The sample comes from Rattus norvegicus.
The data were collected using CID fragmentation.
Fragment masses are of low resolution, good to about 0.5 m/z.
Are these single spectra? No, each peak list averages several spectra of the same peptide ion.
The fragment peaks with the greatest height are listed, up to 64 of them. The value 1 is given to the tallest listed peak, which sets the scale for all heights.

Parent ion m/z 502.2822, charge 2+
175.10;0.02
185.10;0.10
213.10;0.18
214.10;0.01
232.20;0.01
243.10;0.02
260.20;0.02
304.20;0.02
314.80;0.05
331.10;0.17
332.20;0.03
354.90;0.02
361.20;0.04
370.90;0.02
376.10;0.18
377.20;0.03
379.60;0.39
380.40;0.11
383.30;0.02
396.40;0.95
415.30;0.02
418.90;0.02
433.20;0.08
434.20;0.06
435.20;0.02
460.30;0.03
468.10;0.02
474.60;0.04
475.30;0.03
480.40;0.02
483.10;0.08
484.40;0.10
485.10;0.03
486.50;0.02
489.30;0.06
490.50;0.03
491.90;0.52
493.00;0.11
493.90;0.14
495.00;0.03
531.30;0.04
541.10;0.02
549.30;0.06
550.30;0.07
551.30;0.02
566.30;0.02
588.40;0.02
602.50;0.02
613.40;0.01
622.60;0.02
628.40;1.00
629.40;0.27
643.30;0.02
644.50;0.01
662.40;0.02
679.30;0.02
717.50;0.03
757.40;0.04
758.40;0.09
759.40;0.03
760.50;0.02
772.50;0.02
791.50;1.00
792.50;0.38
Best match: VIYPAVEGR
How sure: 90%
Modified residues: none
Cleavages seen: 5 of 8
Residues whose order the peaks leave open: V1-I2, E7-R9
Ion assignments: a2 = 185.10, b2 = 213.10, y3 = 361.20, b3 = 376.10, b3 13C = 377.20, y7^2+ = 396.40, y4 = 460.30, y5 = 531.30, y6 = 628.40, y6 13C = 629.40, b6 = 643.30, y7 = 791.50, y7 13C = 792.50